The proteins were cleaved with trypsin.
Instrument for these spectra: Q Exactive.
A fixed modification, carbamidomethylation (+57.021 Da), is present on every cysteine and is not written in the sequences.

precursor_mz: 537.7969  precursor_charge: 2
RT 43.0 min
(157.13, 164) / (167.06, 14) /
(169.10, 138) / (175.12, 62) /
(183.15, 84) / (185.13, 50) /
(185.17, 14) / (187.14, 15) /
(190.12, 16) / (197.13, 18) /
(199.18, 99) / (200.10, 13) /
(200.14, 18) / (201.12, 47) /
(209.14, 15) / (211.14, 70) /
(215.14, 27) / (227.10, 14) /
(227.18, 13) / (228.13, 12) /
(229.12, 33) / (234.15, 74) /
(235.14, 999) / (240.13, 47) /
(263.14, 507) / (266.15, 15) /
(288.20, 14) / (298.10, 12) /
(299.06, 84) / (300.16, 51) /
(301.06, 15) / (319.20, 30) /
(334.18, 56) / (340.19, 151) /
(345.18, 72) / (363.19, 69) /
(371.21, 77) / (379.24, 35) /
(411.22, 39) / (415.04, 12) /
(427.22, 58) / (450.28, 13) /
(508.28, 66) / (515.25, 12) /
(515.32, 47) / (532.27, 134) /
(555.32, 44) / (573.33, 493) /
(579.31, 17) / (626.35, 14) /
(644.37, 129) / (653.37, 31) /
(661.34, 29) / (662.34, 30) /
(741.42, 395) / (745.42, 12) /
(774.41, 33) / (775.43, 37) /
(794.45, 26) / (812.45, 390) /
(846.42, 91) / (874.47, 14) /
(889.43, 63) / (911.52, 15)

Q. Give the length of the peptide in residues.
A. It has 10 residues.

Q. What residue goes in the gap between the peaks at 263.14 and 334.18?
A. Subtraction gives 71.04, which matches the residue mass of alanine (A) (71.04).

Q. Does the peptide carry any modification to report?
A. No, there is none to report.

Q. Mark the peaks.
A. y2 234.15, y3 363.19, y5 573.33, y6 644.37, y7 741.42, y7++ 371.21, y8 812.45, y9 911.52, b2 263.14, b3 334.18, y3-H2O 345.18, y5-H2O 555.32, y6-H2O 626.35, y8-H2O 794.45, a2 235.14, AP internal 169.10, PI-CO internal 183.15, PI internal 211.14, APA internal 240.13, PAP internal 266.15, PIE internal 340.19, PAPI internal 379.24, APIE internal 411.22, PIES internal 427.22, PAPIE internal 508.28

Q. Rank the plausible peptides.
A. YVAPAPIESK
Conf.: high

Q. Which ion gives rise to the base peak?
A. m/z 235.14 is labelled a2, which refers to the first 2 residues (YV), charge 1+, minus CO.